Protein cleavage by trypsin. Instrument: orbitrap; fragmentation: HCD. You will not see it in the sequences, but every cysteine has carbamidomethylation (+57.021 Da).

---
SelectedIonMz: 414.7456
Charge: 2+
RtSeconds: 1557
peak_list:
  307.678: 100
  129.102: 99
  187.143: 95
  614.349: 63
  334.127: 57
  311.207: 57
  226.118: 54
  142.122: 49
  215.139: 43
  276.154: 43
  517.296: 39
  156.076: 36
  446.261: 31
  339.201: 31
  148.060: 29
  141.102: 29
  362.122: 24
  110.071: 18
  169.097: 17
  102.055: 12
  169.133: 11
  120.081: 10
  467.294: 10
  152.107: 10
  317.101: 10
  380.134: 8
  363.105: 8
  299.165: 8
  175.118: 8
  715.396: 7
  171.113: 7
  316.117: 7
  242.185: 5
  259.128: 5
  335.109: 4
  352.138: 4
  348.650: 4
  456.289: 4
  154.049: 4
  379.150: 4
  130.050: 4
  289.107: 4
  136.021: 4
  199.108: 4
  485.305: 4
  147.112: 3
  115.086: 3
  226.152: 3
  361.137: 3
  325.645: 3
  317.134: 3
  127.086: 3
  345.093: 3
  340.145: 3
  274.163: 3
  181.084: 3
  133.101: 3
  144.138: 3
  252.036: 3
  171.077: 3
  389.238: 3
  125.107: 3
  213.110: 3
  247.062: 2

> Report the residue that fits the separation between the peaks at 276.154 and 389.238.
The interval measures 113.084 and matches leucine or isoleucine (L/I), residue mass 113.084.

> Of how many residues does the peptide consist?
8 residues.

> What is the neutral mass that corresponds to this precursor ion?
The value is 827.477 Da, the product of (m/z − 1.00728) and 2.

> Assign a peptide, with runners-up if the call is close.
ITPAGLKE
How sure: 99%

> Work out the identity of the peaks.
imm(E): 102.055
y1-H2O: 130.050
internal-PA-CO: 141.102
y1: 148.060
internal-PA: 169.097
internal-GL: 171.113
a2: 187.143
internal-TP: 199.108
b2: 215.139
internal-PAG: 226.118
internal-LK: 242.185
y2-NH3: 259.128
y2: 276.154
y6-NH3++: 299.165
y6++: 307.678
internal-PAGL: 339.201
y3: 389.238
y4: 446.261
internal-PAGLK: 467.294
y5: 517.296
y6: 614.349
y7: 715.396

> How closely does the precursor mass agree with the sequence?
Error in ppm: +1.7 (calculated m/z 414.7449).

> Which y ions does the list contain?
y1, y2, y3, y4, y5, y6 and y7.

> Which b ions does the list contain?
b2.

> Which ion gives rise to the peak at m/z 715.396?
That's y7 at m/z 715.396, in other words the last 7 residues (TPAGLKE), charge 1+.